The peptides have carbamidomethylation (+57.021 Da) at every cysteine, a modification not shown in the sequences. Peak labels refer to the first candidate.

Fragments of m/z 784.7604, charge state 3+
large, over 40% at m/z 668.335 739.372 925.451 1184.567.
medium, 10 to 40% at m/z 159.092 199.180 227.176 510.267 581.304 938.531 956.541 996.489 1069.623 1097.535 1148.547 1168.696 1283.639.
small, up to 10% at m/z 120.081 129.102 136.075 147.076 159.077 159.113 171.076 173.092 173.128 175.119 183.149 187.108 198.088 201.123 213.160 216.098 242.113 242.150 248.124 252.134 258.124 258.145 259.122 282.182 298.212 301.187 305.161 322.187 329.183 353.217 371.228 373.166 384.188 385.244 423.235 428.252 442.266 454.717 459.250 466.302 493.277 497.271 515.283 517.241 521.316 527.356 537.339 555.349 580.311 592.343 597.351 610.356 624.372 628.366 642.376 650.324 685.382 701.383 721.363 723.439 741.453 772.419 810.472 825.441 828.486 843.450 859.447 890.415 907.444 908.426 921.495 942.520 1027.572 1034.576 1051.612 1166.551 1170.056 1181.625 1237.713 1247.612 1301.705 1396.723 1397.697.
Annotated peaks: 175.12 is y1 +R | 322.19 is y2 +F | 423.24 is y3 +T | 510.27 is y4 +S | 581.30 is y5 +A | 668.34 is y6 +S | 739.37 is y7 +A | 925.45 is y8 +W | 996.49 is y9 +A | 1097.54 is y10 +T | 1184.57 is y11 +S | 1283.64 is y12 +V | 1396.72 is y13 +L | 227.18 is b2 +LL | 298.21 is b3 +A | 385.24 is b4 +S | 442.27 is b5 +G | 555.35 is b6 +L | 642.38 is b7 +S | 741.45 is b8 +V | 828.49 is b9 +S | 956.54 is b10 +Q | 1069.62 is b11 +L | 1168.70 is b12 +V | 305.16 is y2-NH3 | 650.32 is y6-H2O | 721.36 is y7-H2O | 907.44 is y8-H2O | 908.43 is y8-NH3 | 454.72 is y8-NH3^2 | 1166.55 is y11-H2O | 537.34 is b6-H2O | 624.37 is b7-H2O | 723.44 is b8-H2O | 810.47 is b9-H2O | 938.53 is b10-H2O | 1051.61 is b11-H2O | 1237.71 is b13-H2O | 199.18 is a2 | 527.36 is a6 | 159.08 is AS internal | 159.11 is SV-CO internal | 173.09 is TA internal | 173.13 is LS-CO internal | 187.11 is SV internal | 198.09 is SQ-H2O internal | 201.12 is LS internal | 213.16 is LV internal | 216.10 is SQ internal | 242.15 is QL internal | 258.12 is AW internal | 258.15 is SGL internal | 329.18 is SQL internal | 428.25 is VSQL internal | 120.08 is Imm-F | 159.09 is Imm-W
Peptide: LLASGLSVSQLVSTAWASASTFR (prob. 99%)
PTMs: none | Elemental formula: C105H170N28O33 | Monoisotopic mass: 2351.2485 Da | Intensity explained: 85% | Bond coverage: 21 of 22 | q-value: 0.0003 | Order not fixed by the main ion series: none

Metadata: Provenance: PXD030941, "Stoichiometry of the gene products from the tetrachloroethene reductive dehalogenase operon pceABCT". Protein cleavage by trypsin. Data were collected on Orbitrap Exploris 480.